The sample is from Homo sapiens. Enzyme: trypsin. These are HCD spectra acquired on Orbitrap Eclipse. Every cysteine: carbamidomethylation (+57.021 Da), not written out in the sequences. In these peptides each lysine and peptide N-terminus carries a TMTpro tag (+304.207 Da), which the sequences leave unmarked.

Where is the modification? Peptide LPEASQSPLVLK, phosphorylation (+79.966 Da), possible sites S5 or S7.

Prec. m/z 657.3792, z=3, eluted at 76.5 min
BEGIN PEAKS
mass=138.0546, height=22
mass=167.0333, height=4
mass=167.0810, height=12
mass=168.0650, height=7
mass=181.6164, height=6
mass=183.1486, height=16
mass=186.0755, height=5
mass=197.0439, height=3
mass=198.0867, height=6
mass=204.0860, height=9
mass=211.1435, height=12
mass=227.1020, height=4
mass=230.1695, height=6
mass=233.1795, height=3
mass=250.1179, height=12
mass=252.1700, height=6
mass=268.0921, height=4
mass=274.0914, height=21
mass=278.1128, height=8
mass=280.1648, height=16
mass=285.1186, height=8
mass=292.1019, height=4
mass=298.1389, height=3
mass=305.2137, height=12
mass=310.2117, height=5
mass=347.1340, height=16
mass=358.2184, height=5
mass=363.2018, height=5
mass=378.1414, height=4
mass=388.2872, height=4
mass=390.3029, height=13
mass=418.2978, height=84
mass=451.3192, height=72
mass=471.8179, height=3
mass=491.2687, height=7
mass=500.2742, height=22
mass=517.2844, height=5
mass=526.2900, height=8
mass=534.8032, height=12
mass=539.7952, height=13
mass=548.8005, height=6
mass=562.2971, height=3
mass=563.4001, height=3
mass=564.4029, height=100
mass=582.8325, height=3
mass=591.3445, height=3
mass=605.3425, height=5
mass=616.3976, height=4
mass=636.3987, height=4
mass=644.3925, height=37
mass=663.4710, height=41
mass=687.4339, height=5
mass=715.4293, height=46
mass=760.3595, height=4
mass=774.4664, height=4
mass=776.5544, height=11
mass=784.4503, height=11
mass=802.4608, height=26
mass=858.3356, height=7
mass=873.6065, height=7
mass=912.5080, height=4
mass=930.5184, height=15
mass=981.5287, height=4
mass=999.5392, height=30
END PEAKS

It sits on S7: LPEASQS(ph)PLVLK. The fragment evidence, b5 at 802.4608 and b6 at 930.5184, agrees with S7 but not with S5.

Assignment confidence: 99%
Peak identities: 564.40: y2; 418.30: b1; 451.32: y1; 715.43: b4; 663.47: y3; 644.39: b3; 999.54: b7-H3PO4; 802.46: b5; 183.15: internal-PL-CO; 930.52: b6; 390.30: a1; 211.14: internal-PL; 305.21: tag ion; 784.45: b5-H2O; 776.55: y4; 873.61: y5; 687.43: a4; 310.21: internal-PLV; 378.14: internal-S(ph)PL; 912.51: b6-H2O; 616.40: a3; 227.10: internal-PE; 774.47: a5; 298.14: internal-PEA; 471.82: y6-H3PO4²⁺